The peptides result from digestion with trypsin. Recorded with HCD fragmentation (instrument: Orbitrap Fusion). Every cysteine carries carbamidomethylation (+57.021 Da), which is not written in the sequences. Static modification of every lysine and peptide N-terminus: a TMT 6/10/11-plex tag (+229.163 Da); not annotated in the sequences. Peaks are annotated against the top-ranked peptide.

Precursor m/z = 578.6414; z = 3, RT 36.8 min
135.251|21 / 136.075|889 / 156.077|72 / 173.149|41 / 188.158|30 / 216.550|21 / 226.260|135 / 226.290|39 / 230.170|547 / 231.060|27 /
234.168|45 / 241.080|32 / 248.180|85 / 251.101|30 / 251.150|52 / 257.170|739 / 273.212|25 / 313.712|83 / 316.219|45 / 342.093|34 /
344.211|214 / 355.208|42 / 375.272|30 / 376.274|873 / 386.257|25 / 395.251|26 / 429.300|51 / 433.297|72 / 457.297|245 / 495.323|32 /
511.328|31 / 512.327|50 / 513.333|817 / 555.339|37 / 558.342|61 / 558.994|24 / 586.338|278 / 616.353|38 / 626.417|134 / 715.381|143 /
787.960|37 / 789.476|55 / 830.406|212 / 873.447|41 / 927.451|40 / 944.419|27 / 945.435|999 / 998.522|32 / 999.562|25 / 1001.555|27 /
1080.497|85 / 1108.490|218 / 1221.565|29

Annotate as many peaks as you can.
imm. Y 136.075
tag ion 230.170
int. DD 231.060
int. LH 251.150
y2^2+ 257.170
y3^2+ 313.712
a1 316.219
b1 344.211
y1 376.274
a2 429.300
b2 457.297
y2-18 495.323
y2 513.333
a3 558.342
b3 586.338
y3 626.417
b4 715.381
y4 789.476
b5 830.406
b6 945.435
a7 1080.497
b7 1108.490

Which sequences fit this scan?
NLEEDDYLHK (0.99)

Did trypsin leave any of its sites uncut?
There are none.

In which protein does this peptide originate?
STEAP1 protein (STEAP1, Q9UHE8), residues 21 to 30.

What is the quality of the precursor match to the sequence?
From the calculated m/z, 578.6419, an error of -0.8 ppm follows.

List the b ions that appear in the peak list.
b1, b2, b3, b4, b5, b6 and b7.